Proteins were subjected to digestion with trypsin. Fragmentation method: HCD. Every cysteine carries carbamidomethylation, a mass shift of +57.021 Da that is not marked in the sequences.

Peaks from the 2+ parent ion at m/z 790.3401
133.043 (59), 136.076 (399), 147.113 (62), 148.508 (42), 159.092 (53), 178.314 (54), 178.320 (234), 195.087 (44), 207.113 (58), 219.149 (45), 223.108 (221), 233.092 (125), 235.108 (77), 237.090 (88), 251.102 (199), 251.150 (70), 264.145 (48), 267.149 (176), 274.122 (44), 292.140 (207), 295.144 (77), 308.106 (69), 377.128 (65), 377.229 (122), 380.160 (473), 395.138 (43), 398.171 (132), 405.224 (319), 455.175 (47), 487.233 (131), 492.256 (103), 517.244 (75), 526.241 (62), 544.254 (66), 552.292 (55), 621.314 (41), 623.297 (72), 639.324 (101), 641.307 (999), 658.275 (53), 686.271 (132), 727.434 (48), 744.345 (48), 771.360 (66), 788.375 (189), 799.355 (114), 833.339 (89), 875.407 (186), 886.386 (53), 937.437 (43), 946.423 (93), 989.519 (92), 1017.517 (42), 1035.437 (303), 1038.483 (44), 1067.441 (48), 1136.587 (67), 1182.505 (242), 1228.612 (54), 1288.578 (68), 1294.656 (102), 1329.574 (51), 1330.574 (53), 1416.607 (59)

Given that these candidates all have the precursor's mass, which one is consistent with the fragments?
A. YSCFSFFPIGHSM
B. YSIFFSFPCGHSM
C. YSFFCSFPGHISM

Best fit: C
Number of matched b and y ions: 7 for A, 4 for B and 12 for C.

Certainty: 99%
Fragment annotation: 641.307 y6, 380.160 b3-H2O, 136.076 Y immonium, 405.224 PGHI internal, 1035.437 y9, 1182.505 y10, 223.108 a2, 292.140 PGH internal, 251.102 b2, 788.375 y7, 875.407 y8, 267.149 FF-CO internal, 398.171 b3, 487.233 y4, 233.092 b2-H2O, 492.256 PGHIS internal, 237.090 y2, 295.144 FF internal, 235.108 SF internal, 623.297 y6-H2O, 251.150 HI internal, 308.106 FC internal, 544.254 y5, 377.128 FCS-H2O internal, 526.241 y5-H2O, 1416.607 y12, 133.043 C(cam) immonium, 207.113 SF-CO internal, 1330.574 y11 isotope, 1329.574 y11, 455.175 FFC internal, 195.087 GH internal, 395.138 FCS internal